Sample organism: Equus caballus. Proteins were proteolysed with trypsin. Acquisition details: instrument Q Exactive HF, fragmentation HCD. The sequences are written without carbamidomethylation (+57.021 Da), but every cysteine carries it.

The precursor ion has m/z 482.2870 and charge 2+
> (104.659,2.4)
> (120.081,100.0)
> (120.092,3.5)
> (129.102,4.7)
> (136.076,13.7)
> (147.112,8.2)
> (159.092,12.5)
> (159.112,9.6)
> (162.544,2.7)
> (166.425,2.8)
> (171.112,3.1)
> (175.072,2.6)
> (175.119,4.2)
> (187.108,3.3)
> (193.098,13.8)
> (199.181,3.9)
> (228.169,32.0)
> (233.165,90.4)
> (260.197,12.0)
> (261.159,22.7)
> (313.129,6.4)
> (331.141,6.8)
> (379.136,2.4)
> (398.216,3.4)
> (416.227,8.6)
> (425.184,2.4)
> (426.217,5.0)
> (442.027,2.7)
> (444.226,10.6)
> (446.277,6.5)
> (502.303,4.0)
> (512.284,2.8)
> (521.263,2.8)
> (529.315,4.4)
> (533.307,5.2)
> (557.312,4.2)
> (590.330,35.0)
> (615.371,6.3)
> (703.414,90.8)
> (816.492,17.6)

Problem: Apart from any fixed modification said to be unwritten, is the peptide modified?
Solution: None to report.

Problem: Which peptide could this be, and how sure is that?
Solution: FLLGSWLK, probability 0.99

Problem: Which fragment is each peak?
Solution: 120.081: F immonium, 129.102: y1-H2O, 147.112: y1, 159.092: W immonium, 171.112: int LG, 233.165: a2, 260.197: y2, 261.159: b2, 313.129: int GSW-H2O, 331.141: int GSW, 444.226: int LGSW, 446.277: y3, 533.307: y4, 590.330: y5, 703.414: y6, 816.492: y7

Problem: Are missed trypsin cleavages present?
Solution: Missed cleavages: none.

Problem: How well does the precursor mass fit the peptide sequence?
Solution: The computed m/z is 482.2867; the error is therefore +0.5 ppm.

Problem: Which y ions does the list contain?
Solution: y1, y2, y3, y4, y5, y6 and y7.

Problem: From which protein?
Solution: Alpha-N-acetylglucosaminidase (NAGLU, F6V812), residues 617 to 624 (shared; other genes: 1).